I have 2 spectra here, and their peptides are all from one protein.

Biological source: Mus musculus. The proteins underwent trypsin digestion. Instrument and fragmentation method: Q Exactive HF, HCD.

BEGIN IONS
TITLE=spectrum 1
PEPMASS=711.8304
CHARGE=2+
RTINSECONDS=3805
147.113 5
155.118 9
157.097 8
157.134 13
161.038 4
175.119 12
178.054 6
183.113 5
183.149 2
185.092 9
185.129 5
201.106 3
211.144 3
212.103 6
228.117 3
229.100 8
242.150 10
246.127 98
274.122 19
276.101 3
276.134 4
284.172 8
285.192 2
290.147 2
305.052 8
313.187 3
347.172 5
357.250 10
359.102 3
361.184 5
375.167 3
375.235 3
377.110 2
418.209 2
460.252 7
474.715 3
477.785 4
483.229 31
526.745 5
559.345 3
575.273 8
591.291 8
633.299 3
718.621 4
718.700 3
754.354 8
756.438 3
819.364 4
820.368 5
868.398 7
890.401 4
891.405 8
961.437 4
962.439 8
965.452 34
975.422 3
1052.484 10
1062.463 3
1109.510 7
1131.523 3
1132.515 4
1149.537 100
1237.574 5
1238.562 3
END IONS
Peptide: C[Carbamidomethyl]LPSPNYMVADR - 99%
Fragment annotation:
157.097 internal PS-CO
175.119 y1
183.149 internal LP-CO
185.092 internal PS
211.144 internal LP
212.103 internal PN
246.127 a2
274.122 b2
290.147 y2
361.184 y3
375.167 internal PNY
460.252 y4
474.715 y8-NH3^2+
483.229 y8^2+
526.745 y9^2+
575.273 y10^2+
591.291 y5
754.354 y6
868.398 y7
965.452 y8
1052.484 y9
1131.523 y10-H2O
1132.515 y10-NH3
1149.537 y10

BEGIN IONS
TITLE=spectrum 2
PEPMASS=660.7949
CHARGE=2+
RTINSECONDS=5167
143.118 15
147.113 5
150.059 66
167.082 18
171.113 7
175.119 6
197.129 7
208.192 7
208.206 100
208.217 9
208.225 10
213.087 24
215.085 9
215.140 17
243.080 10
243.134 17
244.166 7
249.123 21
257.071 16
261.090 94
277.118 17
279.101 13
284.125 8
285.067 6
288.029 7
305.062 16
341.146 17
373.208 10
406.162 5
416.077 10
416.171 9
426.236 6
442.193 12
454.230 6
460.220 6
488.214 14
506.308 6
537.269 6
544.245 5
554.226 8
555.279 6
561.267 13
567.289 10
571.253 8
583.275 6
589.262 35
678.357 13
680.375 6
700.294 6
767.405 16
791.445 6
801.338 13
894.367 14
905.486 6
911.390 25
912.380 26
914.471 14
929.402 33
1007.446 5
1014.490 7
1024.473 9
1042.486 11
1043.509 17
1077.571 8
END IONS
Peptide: TPENFPDAGLEM - 99%
Fragment annotation:
150.059 y1
171.113 a2
261.090 y2-H2O
279.101 y2
284.125 internal PDA
341.146 internal PEN
442.193 b4
454.230 internal PDAGL
488.214 internal PENF
561.267 a5
571.253 b5-H2O
583.275 internal PDAGLE
589.262 b5
700.294 internal PENFPD
801.338 b7
911.390 b9-H2O
912.380 b9-NH3
929.402 b9
1014.490 a10
1024.473 b10-H2O
1042.486 b10

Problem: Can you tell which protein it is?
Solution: Plasminogen (Plg, P20918).

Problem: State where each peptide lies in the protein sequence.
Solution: TPENFPDAGLEM (412-423), CLPSPNYMVADR (687-698).

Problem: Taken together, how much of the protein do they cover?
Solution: A total of 24 of 812 residues (3%).